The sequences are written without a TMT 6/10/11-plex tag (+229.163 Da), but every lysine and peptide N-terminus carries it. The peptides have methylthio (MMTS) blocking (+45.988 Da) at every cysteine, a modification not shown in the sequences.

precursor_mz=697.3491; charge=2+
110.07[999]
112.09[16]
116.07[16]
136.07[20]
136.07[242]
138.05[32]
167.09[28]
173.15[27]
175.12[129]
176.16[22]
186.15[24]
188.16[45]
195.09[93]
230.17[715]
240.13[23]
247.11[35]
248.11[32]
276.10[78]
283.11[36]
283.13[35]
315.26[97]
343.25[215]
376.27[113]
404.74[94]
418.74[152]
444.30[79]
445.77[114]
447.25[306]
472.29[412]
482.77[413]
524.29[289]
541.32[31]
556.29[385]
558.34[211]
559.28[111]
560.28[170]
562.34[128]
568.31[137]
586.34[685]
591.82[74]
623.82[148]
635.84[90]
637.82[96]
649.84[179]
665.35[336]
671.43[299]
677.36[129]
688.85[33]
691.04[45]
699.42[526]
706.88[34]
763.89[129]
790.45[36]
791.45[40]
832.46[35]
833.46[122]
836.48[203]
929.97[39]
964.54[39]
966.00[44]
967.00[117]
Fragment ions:
mz,ion
110.07,H immonium
230.17,intact tag
586.34,b3
699.42,b4
482.77,b7^2
472.29,b2
556.29,b8^2
665.35,precursor-CH4SO^2
447.25,b6^2
671.43,a4
136.07,Y immonium
343.25,b1
558.34,a3
836.48,b5
418.74,b5^2
315.26,a1
637.82,b9^2
195.09,internal HG
444.30,a2
276.10,internal GAM[+15.9949]
964.54,b7
283.13,y2
167.09,internal HG-CO
Proposed sequence: LENLHGAM[+15.9949]YT, almost certain
Precursor mass error: -5.3 ppm
Bonds covered: 9 of 9
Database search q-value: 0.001
Measured neutral mass: 1392.684 Da
Residues whose order the peaks leave open: none

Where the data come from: Species in the dataset: Mus musculus and Rattus norvegicus. Digest: trypsin. The spectra were recorded on Q Exactive HF.